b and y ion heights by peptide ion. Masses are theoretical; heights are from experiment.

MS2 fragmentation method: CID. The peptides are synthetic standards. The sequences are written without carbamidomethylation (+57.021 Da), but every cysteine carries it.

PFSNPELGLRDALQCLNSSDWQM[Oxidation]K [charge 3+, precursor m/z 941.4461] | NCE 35
294.148 <2> y2, 332.160 <3> b3, 405.676 <2> y6++, 422.207 <2> y3, 446.203 <10> b4,
543.256 <1> b5, 556.298 <2> b10++, 608.286 <18> y4, 613.812 <4> b11++, 642.771 <1> y10++,
649.330 <3> b12++, 672.299 <4> b6, 705.872 <5> b13++, 706.800 <3> y11++, 723.313 <5> y5,
763.342 <4> y12++, 769.902 <10> b14++, 785.383 <9> b7, 798.861 <3> y13++, 810.345 <15> y6,
842.404 <5> b8, 849.917 <14> b15++, 856.374 <3> y14++, 897.377 <23> y7, 906.459 <15> b16++,
955.488 <5> b9, 963.481 <9> b17++, 990.967 <5> y16++, 1006.997 <5> b18++, 1011.420 <29> y8,
1019.478 <32> y17++, 1050.513 <2> b19++, 1076.020 <7> y18++, 1108.026 <13> b20++, 1111.589 <3> b10,
1124.504 <11> y9, 1140.541 <8> y19++, 1189.067 <100> y20++, 1201.066 <5> b21++, 1226.616 <5> b11,
1246.089 <21> y21++, 1265.095 <9> b22++, 1284.535 <11> y10, 1289.605 <79> y22++, 1297.654 <4> b12,
1338.613 <4> b23++, 1363.139 <13> y23++, 1410.738 <8> b13, 1412.593 <4> y11, 1525.677 <2> y12,
1538.796 <4> b14, 1596.714 <4> y13

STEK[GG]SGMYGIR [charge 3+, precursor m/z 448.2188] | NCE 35
173.116 <1> y3++, 175.119 <5> y1, 189.087 <15> b2, 254.648 <32> y4++, 280.637 <1> b4++,
288.203 <8> y2, 318.130 <3> b3, 320.168 <12> y5++, 324.153 <4> b5++, 345.224 <83> y3,
348.679 <7> y6++, 352.664 <5> b6++, 392.195 <11> y7++, 418.184 <32> b7++, 499.716 <30> b8++,
508.288 <99> y4, 513.263 <23> y8++, 528.227 <4> b9++, 560.267 <8> b4, 577.785 <100> y9++,
584.769 <3> b10++, 628.309 <4> y10++, 639.328 <10> y5, 647.299 <6> b5, 696.350 <7> y6,
704.321 <6> b6, 783.382 <3> y7, 835.361 <10> b7

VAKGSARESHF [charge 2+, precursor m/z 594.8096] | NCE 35
299.208 <1> b3, 303.145 <3> y2, 356.229 <2> b4, 390.177 <7> y3, 443.261 <2> b5,
445.709 <3> y8++, 509.757 <68> y9++, 512.270 <100> b10++, 514.298 <3> b6, 519.220 <2> y4,
545.275 <28> y10++, 670.399 <3> b7, 675.321 <3> y5, 746.358 <4> y6, 799.442 <12> b8,
833.390 <9> y7, 886.474 <5> b9, 890.411 <45> y8, 1018.506 <4> y9, 1023.533 <1> b10

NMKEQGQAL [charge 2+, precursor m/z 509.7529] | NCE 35
203.139 <23> y2, 246.091 <25> b2, 331.198 <2> y3, 374.186 <6> b3, 388.219 <18> y4,
408.687 <13> b7++, 444.206 <100> b8++, 452.731 <11> y8++, 503.228 <3> b4, 516.278 <3> y5,
631.287 <26> b5, 645.320 <9> y6, 688.308 <4> b6, 773.415 <83> y7, 816.367 <40> b7,
887.404 <9> b8

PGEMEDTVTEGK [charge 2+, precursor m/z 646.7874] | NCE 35
204.134 <20> y2, 284.124 <55> b3, 317.674 <8> y6++, 333.177 <12> y3, 415.165 <36> b4,
434.225 <62> y4, 439.709 <5> y8++, 505.229 <4> y9++, 533.293 <26> y5, 544.207 <37> b5,
569.750 <3> y10++, 598.261 <2> y11++, 634.341 <81> y6, 659.234 <52> b6, 749.368 <81> y7,
760.282 <9> b7, 859.350 <16> b8, 878.410 <100> y8, 960.398 <11> b9, 1009.451 <87> y9,
1089.440 <28> b10, 1138.493 <42> y10, 1146.462 <7> b11, 1195.515 <64> y11

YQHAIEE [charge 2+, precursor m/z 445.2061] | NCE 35
148.060 <30> y1, 277.103 <17> y2, 292.129 <3> b2, 371.680 <25> b6++, 390.187 <4> y3,
429.188 <7> b3, 461.224 <1> y4, 500.225 <11> b4, 598.283 <4> y5, 613.309 <75> b5,
726.342 <2> y6, 742.352 <100> b6

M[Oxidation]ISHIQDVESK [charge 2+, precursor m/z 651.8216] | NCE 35
234.145 <36> y2, 261.127 <14> b2, 348.159 <11> b3, 363.187 <14> y3, 421.197 <6> b7++,
462.256 <94> y4, 478.246 <11> y8++, 485.218 <11> b4, 521.762 <58> y9++, 535.253 <8> b9++,
577.283 <22> y5, 578.304 <8> y10++, 598.302 <33> b5, 705.341 <33> y6, 726.360 <14> b6,
818.425 <33> y7, 841.387 <100> b7, 940.456 <33> b8, 955.484 <33> y8, 1042.516 <64> y9,
1069.498 <94> b9, 1155.600 <6> y10, 1156.530 <17> b10

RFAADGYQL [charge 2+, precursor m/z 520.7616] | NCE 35
260.160 <14> y2, 375.214 <5> b3, 391.185 <68> b7++, 446.251 <36> b4, 455.214 <100> b8++,
480.245 <9> y4, 561.278 <14> b5, 595.272 <5> y5, 618.299 <27> b6, 666.309 <5> y6,
781.363 <45> b7, 909.421 <41> b8

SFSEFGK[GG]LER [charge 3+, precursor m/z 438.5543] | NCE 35
175.119 <2> y1, 235.108 <11> b2, 304.162 <4> y2, 330.195 <2> y4++, 358.706 <4> y5++,
417.246 <9> y3, 432.240 <6> y6++, 496.762 <2> y7++, 540.278 <100> y8++, 613.812 <3> y9++,
716.405 <2> y5, 863.473 <2> y6

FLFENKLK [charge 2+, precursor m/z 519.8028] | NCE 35
260.197 <3> y2, 261.160 <27> b2, 388.292 <1> y3, 389.727 <12> y6++, 390.208 <4> b6++,
408.228 <5> b3, 446.269 <5> y7++, 502.335 <22> y4, 537.271 <1> b4, 631.377 <18> y5,
651.314 <4> b5, 778.446 <100> y6, 779.409 <39> b6, 891.530 <3> y7, 892.493 <9> b7

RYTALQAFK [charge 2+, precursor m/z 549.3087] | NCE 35
294.181 <35> y2, 303.174 <6> b5++, 320.172 <1> b2, 365.218 <25> y3, 367.203 <11> b6++,
389.727 <4> y7++, 402.722 <27> b7++, 421.219 <3> b3, 471.258 <3> y8++, 476.256 <10> b8++,
492.257 <20> b4, 493.277 <9> y4, 605.341 <27> b5, 606.361 <11> y5, 677.398 <2> y6,
733.399 <47> b6, 778.446 <4> y7, 804.436 <100> b7, 941.509 <7> y8, 951.505 <63> b8

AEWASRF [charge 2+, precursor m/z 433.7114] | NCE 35
166.086 <11> y1, 201.087 <41> b2, 322.187 <4> y2, 333.672 <56> y5++, 351.172 <10> b6++,
387.166 <18> b3, 398.193 <4> y6++, 409.219 <21> y3, 458.203 <13> b4, 480.257 <36> y4,
545.235 <2> b5, 666.336 <100> y5, 701.337 <24> b6

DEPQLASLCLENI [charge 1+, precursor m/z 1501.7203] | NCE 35
583.272 <3> b5, 648.302 <4> y5, 654.309 <8> b6, 741.341 <4> b7, 761.386 <5> y6,
848.418 <10> y7, 854.425 <26> b8, 919.455 <8> y8, 1014.456 <28> b9, 1032.539 <6> y9,
1127.540 <39> b10, 1256.583 <68> b11, 1257.651 <100> y11, 1370.626 <37> b12, 1386.693 <1> y12